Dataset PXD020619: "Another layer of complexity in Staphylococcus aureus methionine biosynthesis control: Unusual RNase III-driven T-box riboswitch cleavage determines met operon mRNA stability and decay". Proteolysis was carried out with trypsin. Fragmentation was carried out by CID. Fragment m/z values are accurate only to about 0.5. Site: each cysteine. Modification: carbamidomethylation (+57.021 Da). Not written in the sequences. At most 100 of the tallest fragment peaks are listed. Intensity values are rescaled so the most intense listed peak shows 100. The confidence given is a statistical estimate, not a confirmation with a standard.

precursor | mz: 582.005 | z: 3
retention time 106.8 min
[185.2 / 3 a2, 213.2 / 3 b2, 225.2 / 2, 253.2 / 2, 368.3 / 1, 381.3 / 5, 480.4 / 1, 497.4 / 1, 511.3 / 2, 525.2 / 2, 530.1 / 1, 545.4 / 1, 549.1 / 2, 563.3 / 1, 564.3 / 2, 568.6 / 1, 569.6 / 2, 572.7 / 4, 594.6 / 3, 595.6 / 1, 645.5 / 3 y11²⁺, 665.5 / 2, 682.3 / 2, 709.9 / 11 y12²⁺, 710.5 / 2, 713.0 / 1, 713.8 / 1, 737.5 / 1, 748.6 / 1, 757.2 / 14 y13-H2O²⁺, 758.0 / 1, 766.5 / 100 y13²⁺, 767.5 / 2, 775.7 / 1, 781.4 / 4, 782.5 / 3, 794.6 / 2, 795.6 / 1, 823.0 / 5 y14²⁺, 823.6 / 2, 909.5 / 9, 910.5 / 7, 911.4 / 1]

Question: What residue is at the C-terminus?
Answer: K (lysine).

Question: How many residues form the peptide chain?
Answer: 15 residues long.

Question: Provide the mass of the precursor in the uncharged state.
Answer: Evaluating 3 × (m/z − 1.00728) gives 1742.993 Da.

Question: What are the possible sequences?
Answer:
1. VIIETVLLDHDEIVK(+8) [secure, 99%]

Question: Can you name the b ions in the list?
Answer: b2.

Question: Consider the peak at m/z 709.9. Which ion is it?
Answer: It is y12²⁺ at m/z 709.9: the last 12 residues (ETVLLDHDEIVK), charge 2+.

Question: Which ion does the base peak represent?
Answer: The peak at m/z 766.5 is y13²⁺: the last 13 residues (IETVLLDHDEIVK), charge 2+.